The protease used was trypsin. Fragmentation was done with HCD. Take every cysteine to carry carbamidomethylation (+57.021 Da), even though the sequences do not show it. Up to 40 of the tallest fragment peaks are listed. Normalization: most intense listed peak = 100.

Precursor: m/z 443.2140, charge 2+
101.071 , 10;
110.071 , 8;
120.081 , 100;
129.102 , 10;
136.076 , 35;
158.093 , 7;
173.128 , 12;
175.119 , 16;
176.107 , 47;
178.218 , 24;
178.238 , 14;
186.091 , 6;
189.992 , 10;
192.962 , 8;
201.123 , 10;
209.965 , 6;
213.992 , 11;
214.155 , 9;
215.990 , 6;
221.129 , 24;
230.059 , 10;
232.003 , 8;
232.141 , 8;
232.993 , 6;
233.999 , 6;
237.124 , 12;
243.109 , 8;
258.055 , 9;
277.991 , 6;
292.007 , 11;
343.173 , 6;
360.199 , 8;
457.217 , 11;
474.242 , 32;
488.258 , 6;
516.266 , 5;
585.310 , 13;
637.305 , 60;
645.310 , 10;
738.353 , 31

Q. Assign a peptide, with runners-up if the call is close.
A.
1) FTYNQGR [99%]

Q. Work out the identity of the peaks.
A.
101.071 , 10 [imm Q];
110.071 , 8 [unknown];
120.081 , 100 [imm F];
129.102 , 10 [unknown];
136.076 , 35 [imm Y];
158.093 , 7 [y1-NH3+];
173.128 , 12 [unknown];
175.119 , 16 [y1+];
176.107 , 47 [unknown];
178.218 , 24 [unknown];
178.238 , 14 [unknown];
186.091 , 6 [unknown];
189.992 , 10 [unknown];
192.962 , 8 [unknown];
201.123 , 10 [unknown];
209.965 , 6 [unknown];
213.992 , 11 [unknown];
214.155 , 9 [unknown];
215.990 , 6 [unknown];
221.129 , 24 [a2+];
230.059 , 10 [unknown];
232.003 , 8 [unknown];
232.141 , 8 [y2+];
232.993 , 6 [unknown];
233.999 , 6 [unknown];
237.124 , 12 [unknown];
243.109 , 8 [internal NQ];
258.055 , 9 [unknown];
277.991 , 6 [unknown];
292.007 , 11 [unknown];
343.173 , 6 [y3-NH3+];
360.199 , 8 [y3+];
457.217 , 11 [y4-NH3+];
474.242 , 32 [y4+];
488.258 , 6 [unknown];
516.266 , 5 [unknown];
585.310 , 13 [unknown];
637.305 , 60 [y5+];
645.310 , 10 [unknown];
738.353 , 31 [y6+]

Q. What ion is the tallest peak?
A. The ion observed at m/z 120.081 is imm F. It represents the immonium ion of phenylalanine.

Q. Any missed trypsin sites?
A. Missed cleavages: none.

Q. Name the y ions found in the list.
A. y1, y2, y3, y4, y5 and y6.